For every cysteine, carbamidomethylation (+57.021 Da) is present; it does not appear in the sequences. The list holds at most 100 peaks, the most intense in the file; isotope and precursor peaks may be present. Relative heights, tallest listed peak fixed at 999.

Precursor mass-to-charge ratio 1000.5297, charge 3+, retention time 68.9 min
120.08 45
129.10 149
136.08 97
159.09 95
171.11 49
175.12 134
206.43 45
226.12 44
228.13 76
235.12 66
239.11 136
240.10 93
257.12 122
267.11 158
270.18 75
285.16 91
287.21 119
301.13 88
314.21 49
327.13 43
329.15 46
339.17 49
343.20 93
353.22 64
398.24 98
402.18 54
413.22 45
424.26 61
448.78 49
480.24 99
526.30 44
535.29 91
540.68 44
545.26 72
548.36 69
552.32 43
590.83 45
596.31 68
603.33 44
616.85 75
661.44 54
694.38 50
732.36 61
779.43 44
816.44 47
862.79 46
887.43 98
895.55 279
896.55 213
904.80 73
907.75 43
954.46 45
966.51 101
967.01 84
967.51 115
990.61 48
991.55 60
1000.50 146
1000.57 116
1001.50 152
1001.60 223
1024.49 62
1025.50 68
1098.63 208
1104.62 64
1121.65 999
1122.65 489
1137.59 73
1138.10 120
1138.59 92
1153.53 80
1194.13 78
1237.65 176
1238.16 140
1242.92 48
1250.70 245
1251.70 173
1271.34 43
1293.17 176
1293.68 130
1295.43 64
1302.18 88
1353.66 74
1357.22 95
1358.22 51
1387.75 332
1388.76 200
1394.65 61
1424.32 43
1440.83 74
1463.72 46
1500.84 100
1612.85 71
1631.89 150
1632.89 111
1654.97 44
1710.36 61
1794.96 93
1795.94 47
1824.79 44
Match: LGVQQSLGWVHYMIHEPEPHILLFR
Estimated probability: 0.99
PTMs: none; Theoretical neutral mass: 2998.5640 Da; Precursor mass error: +1.1 ppm; Bond coverage: 17 of 24; Protein: Cyclin-dependent kinases regulatory subunit 2 (CKS2, P33552); Species: Homo sapiens; Observed mass: 2998.567 Da; Order not shown by the fragments: L1-G2, G8-V10, P17-E18, P19-H20, L22-F24
Labelled peaks: 120.08 imm F; 136.08 imm Y; 159.09 imm W; 171.11 b2; 175.12 y1; 228.13 internal VQ; 235.12 internal PH; 239.11 internal HE-CO; 257.12 internal QQ; 267.11 internal HE; 270.18 b3; 285.16 internal GVQ; 301.13 internal HY; 398.24 b4; 413.22 internal GVQQ; 480.24 internal GWVH; 526.30 b5; 545.26 internal HYMI; 548.36 y4; 552.32 y9-H2O++; 596.31 b6-NH3; 603.33 b11++; 616.85 y10-H2O++; 661.44 y5; 694.38 y11++; 816.44 y13++; 895.55 y7; 896.55 y7 iso1; 966.51 y15++; 967.01 y15++ iso1; 967.51 y15++ iso2; 1104.62 y9-NH3; 1121.65 y9; 1122.65 y9 iso1; 1137.59 y18++; 1138.10 y18++ iso1; 1138.59 y18++ iso2; 1194.13 y19++; 1237.65 y20++; 1238.16 y20++ iso1; 1250.70 y10; 1251.70 y10 iso1; 1293.17 y21-NH3++; 1293.68 y21-NH3++ iso1; 1387.75 y11; 1388.76 y11 iso1; 1500.84 y12; 1612.85 b14; 1631.89 y13; 1632.89 y13 iso1; 1794.96 y14

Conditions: Organism(s): Homo sapiens. Experimental condition: clinical group: histologically normal; time: fetal; material: ovary; extract: basic reversed-phase peptide fractionation; method: basic reversed-phase fractionation, LTQ Orbitrap Elite; fraction: 03. Enzyme: trypsin. The data were collected using HCD fragmentation.